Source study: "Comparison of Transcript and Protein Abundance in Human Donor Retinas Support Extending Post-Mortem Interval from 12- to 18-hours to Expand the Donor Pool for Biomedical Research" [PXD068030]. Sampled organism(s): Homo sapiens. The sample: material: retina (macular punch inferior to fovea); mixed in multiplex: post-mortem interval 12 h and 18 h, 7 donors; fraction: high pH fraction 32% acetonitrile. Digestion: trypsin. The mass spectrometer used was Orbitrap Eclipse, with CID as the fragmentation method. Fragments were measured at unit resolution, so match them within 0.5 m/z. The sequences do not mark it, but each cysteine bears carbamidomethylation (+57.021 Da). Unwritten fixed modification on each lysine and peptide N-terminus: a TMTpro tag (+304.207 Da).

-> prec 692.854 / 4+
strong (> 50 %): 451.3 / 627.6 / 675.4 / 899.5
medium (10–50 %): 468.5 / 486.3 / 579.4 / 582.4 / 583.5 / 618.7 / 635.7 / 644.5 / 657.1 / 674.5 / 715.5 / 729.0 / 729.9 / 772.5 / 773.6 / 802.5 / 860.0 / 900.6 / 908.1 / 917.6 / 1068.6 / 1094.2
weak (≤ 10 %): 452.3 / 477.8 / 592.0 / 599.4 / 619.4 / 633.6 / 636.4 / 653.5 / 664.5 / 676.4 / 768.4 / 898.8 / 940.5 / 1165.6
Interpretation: LLLAGYDDFNCN(deam)IWDAMK, probability 60%; alternatively LLLAGYDDFN(deam)CNIWDAMK, probability 35%
The fragments leave the site open.
Protein match: Guanine nucleotide-binding protein G(I)/G(S)/G(T) subunit beta-2 (GNB2, P62879) | Residues: 284-301 | Organism: Homo sapiens | Measured neutral mass: 2767.387 Da
Peak annotations, taking the likeliest candidate:
451.3 y1
908.1 b13^2
582.4 y2
657.1 b9^2
729.0 y9^2
802.5 y10^2
772.5 b5
1094.2 b16^2
715.5 b4
917.6 y12^2 or b6-H2O
860.0 y11^2
468.5 b6^2
644.5 b3
452.3 y1 M+1
768.4 y4
653.5 y3
636.4 y3-NH3
477.8 y5^2
592.0 y7^2